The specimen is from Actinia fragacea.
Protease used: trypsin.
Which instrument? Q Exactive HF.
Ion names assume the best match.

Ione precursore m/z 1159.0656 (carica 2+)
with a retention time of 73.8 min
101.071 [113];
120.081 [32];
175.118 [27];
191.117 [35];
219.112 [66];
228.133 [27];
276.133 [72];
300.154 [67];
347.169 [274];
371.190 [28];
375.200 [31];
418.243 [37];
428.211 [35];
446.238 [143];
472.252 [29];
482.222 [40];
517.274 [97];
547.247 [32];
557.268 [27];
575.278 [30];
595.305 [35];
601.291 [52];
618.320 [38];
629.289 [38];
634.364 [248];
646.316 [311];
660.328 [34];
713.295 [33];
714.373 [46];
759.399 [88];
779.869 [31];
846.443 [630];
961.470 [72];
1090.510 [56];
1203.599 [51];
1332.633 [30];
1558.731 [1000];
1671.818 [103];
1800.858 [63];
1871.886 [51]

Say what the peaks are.
101.071 immonium Q; 120.081 immonium F; 175.118 y1+; 191.117 a2+; 219.112 b2+; 228.133 internal QV; 276.133 internal FQ; 300.154 internal VAE; 347.169 b3+; 375.200 internal FQV; 418.243 a4+; 428.211 internal QVAE; 446.238 b4+; 517.274 b5+; 618.320 a6+; 629.289 b6-NH3+; 634.364 y6+; 646.316 b6+; 713.295 internal PEEIED; 759.399 b7+; 779.869 y14++; 846.443 y8+; 961.470 y9+; 1090.510 y10+; 1203.599 y11+; 1332.633 y12+; 1558.731 y14+; 1671.818 y15+; 1800.858 y16+; 1871.886 y17+

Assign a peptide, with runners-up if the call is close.
AFQVAEIPEEIEDPDGGVFVR
Estimated confidence: secure